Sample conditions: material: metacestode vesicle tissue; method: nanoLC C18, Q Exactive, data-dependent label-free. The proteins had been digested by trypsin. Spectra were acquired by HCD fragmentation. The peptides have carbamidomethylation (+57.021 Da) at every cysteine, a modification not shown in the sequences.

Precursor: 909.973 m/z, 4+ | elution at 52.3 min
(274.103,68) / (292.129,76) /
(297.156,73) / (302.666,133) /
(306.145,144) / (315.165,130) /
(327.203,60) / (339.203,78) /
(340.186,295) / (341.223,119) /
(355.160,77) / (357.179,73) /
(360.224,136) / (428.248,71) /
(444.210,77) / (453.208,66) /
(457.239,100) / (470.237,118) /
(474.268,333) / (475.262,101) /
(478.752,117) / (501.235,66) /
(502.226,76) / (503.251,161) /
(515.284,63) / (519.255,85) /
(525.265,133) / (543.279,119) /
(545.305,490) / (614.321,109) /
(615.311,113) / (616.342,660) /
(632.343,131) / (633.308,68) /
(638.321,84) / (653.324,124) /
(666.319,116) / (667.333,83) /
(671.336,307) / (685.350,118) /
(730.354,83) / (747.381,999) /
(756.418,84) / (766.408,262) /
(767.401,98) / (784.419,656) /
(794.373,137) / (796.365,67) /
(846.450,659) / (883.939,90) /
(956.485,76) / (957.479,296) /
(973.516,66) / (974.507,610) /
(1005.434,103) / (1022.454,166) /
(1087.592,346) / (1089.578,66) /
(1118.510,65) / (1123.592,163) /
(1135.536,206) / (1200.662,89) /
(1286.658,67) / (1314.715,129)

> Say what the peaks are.
y7 = 747.381, y6 = 616.342, y8 = 846.450, b8 = 784.419, y9 = 974.507, y5 = 545.305, y10 = 1087.592, y4 = 474.268, b7 = 671.336, y9-NH3 = 957.479, int PLE = 340.186, b8-H2O = 766.408, b11 = 1123.592, int PLEY = 503.251, int TGF = 306.145, int PLEYYQ = 794.373, y3 = 360.224, b6-H2O = 525.265, int SVQ = 315.165, y12 = 1314.715, b7-H2O = 653.324, b6 = 543.279, int QNNI = 470.237, y4-NH3 = 457.239, b8-NH3 = 767.401, y11 = 1200.662, y7-NH3 = 730.354, int QIP = 339.203, b5 = 444.210, int YQ = 292.129, b4 = 357.179, int SVQ-H2O = 297.156, int SVQI = 428.248, int GES = 274.103, b12 = 1286.658, a6 = 515.284, int VNL = 327.203

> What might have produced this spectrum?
{"AVGESVQIPLEYYQNNITGFVNLLQVMAANNVK": 0.99}

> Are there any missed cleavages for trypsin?
None.

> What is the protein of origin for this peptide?
UDP-glucose 4-epimerase (EmuJ_000984800, A0A068YIL7), residues 92 to 124.

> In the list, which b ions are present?
b4, b5, b6, b7, b8, b11 and b12.